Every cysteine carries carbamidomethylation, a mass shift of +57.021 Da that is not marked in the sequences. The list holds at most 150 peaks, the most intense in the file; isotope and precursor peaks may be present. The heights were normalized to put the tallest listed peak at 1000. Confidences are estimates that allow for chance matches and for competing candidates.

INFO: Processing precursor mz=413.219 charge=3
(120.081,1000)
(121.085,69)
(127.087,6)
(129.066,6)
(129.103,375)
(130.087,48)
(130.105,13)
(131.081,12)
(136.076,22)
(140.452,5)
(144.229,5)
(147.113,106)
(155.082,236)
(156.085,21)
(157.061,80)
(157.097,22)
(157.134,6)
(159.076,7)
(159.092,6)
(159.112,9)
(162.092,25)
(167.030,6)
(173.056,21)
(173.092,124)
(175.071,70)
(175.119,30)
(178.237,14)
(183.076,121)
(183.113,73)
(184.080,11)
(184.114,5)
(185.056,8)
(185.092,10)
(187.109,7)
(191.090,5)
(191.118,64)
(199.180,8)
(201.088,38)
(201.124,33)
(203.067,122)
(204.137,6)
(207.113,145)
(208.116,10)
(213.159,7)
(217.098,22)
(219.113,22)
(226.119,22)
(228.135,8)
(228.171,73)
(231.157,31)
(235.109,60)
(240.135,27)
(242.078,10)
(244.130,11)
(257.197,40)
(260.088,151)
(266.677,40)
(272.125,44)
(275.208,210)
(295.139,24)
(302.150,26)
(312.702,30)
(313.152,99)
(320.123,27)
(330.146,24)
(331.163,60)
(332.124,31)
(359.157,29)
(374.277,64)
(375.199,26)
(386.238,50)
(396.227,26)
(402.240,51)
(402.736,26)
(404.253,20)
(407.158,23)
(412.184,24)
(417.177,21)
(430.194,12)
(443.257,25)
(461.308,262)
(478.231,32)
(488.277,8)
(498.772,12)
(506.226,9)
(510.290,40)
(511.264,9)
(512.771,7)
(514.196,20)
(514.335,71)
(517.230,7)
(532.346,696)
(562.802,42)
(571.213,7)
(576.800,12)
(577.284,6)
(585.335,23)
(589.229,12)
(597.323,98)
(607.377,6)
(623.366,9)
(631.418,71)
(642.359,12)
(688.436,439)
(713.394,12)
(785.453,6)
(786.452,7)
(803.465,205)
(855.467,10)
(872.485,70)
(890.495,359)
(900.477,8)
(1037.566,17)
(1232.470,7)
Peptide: EAFSDGVASVKK
Match confidence: confident, 99%
Could also be: -
PTMs: none | Observed mass: 1236.635 Da | Residues the ladder does not order: E1-A2
Matched peaks: 120.081 [Imm-F], 121.085 [Imm-F iso1], 129.103 [y1-18], 130.087 [y1-17], 130.105 [y1-18 iso1], 131.081 [internal AS-28], 147.113 [y1], 157.097 [internal GV], 159.076 [internal AS], 159.112 [internal SV-28], 173.056 [internal DG], 173.092 [a2], 175.071 [internal SD-28], 183.076 [b2-18], 184.080 [b2-18 iso1], 185.056 [internal SD-18], 187.109 [internal SV], 191.118 [internal AF-28], 201.088 [b2], 203.067 [internal SD], 207.113 [internal FS-28], 208.116 [internal FS-28 iso1], 217.098 [internal FS-18], 219.113 [internal AF], 228.135 [internal GVA], 228.171 [internal VK], 231.157 [y4^2], 235.109 [internal FS], 242.078 [internal SDG-18], 257.197 [y2-18], 260.088 [internal SDG], 266.677 [y5^2], 272.125 [internal DGV], 275.208 [y2], 330.146 [b3-18], 359.157 [internal SDGV], 374.277 [y3], 386.238 [internal ASVK], 402.240 [y8^2], 407.158 [internal FSDG], 417.177 [b4-18], 461.308 [y4], 514.335 [y5-18], 532.346 [y5], 589.229 [b6-18], 631.418 [y6], 688.436 [y7], 785.453 [y8-18], 803.465 [y8], 872.485 [y9-18], 890.495 [y9], 1037.566 [y10]

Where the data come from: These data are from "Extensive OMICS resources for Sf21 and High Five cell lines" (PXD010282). Species listed for the study: Spodoptera frugiperda and Trichoplusia ni. Conditions of this sample: strain: High Five; material: cells; extract: tryptic peptides, high pH reversed-phase prefractionated; method: MaxQuant Andromeda peak list, HCD FTMS. The protease here was trypsin. Fragments with a clear isotope pattern were recalculated as singly charged ions.